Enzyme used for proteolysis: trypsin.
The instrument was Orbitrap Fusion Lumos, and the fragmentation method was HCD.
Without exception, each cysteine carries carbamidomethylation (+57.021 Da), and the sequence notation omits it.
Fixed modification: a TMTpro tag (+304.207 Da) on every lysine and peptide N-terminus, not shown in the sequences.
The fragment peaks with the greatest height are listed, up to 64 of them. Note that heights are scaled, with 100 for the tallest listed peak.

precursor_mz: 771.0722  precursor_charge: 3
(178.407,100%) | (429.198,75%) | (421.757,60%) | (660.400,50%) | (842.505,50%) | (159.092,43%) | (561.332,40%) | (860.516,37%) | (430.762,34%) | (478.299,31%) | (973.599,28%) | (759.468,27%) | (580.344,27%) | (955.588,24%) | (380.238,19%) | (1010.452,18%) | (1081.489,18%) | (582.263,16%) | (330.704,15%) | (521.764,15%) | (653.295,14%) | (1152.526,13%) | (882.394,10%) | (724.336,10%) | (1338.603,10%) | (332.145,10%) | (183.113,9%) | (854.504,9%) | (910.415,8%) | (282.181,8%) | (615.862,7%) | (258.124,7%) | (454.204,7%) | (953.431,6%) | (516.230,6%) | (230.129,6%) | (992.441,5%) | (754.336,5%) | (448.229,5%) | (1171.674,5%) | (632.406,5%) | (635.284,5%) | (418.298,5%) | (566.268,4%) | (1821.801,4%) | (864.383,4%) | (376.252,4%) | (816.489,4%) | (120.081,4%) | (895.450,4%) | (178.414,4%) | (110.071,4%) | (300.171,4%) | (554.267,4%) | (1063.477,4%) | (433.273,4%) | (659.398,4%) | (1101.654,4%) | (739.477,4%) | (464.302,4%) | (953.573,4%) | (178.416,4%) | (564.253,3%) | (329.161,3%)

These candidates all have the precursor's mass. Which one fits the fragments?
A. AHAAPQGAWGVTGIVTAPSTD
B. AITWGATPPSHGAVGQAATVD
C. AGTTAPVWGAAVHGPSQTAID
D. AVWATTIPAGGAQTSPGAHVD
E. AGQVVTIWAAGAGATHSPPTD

Selected: E, AGQVVTIWAAGAGATHSPPTD. b and y ion matches: 1 for A, 1 for B, 2 for C, 1 for D and 18 for E.

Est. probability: 99%
Matched peaks: y4 429.198; b4 660.400; b6-H2O 842.505; imm. W 159.092; b3 561.332; b6 860.516; b7 973.599; b5 759.468; b7-H2O 955.588; y11 1010.452; y12 1081.489; y6 653.295; y13 1152.526; y9 882.394; y14 1338.603; y3 332.145; internal WA 258.124; y10 953.431; y5 516.230; internal WA-CO 230.129; y11-H2O 992.441; y7 754.336; a4 632.406; y6-H2O 635.284; y9-H2O 864.383; b1 376.252; imm. H 110.071; internal IW 300.171; y12-H2O 1063.477; b2 433.273; internal WAA 329.161